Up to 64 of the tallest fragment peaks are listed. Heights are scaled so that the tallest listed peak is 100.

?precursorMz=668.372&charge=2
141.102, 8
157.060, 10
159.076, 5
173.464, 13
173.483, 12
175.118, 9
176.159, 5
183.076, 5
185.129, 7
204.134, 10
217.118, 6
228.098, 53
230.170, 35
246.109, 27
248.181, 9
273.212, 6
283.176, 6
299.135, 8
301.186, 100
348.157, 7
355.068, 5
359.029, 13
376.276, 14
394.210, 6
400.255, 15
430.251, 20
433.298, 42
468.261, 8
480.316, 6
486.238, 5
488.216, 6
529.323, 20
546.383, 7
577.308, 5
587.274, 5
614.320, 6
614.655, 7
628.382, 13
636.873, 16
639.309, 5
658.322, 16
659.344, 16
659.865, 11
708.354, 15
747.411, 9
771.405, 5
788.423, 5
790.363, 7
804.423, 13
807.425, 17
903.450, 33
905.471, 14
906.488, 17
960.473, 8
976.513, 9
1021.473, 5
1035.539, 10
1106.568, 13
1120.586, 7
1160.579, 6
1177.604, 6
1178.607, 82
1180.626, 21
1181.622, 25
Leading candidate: (tmt)-AEVVC(cam)DGK(tmt) - confident, 99%
Calculated mass: 1334.7270 Da
Bonds covered: 7 of 7
From protein: Protease Do-like PDZ domain-containing protein (CHLRE_14g617600v5, A8HNV3)
Residues: 182-189
Residues the ladder does not order: none
Peaks accounted for:
141.102, 8 = unknown
157.060, 10 = unknown
159.076, 5 = unknown
173.464, 13 = unknown
173.483, 12 = unknown
175.118, 9 = unknown
176.159, 5 = unknown
183.076, 5 = unknown
185.129, 7 = unknown
204.134, 10 = unknown
217.118, 6 = unknown
228.098, 53 = unknown
230.170, 35 = cleaved tag
246.109, 27 = unknown
248.181, 9 = unknown
273.212, 6 = a1
283.176, 6 = unknown
299.135, 8 = unknown
301.186, 100 = unknown
348.157, 7 = unknown
355.068, 5 = unknown
359.029, 13 = unknown
376.276, 14 = y1
394.210, 6 = unknown
400.255, 15 = unknown
430.251, 20 = b2
433.298, 42 = y2
468.261, 8 = unknown
480.316, 6 = unknown
486.238, 5 = unknown
488.216, 6 = int(EVVC(cam))
529.323, 20 = b3
546.383, 7 = unknown
577.308, 5 = unknown
587.274, 5 = unknown
614.320, 6 = unknown
614.655, 7 = unknown
628.382, 13 = b4
636.873, 16 = unknown
639.309, 5 = unknown
658.322, 16 = unknown
659.344, 16 = unknown
659.865, 11 = precursor-NH3++
708.354, 15 = y4
747.411, 9 = unknown
771.405, 5 = unknown
788.423, 5 = b5
790.363, 7 = unknown
804.423, 13 = unknown
807.425, 17 = y5
903.450, 33 = b6
905.471, 14 = unknown
906.488, 17 = y6
960.473, 8 = b7
976.513, 9 = unknown
1021.473, 5 = unknown
1035.539, 10 = y7
1106.568, 13 = unknown
1120.586, 7 = unknown
1160.579, 6 = unknown
1177.604, 6 = unknown
1178.607, 82 = unknown
1180.626, 21 = unknown
1181.622, 25 = unknown

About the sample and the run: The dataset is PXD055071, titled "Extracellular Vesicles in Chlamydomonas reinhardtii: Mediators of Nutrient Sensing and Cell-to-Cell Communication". Sample species: Chlamydomonas reinhardtii. Sample conditions: material: extracellular vesicles from culture medium. Peptides were produced with trypsin as the protease. Spectra were recorded on Orbitrap Fusion using HCD fragmentation.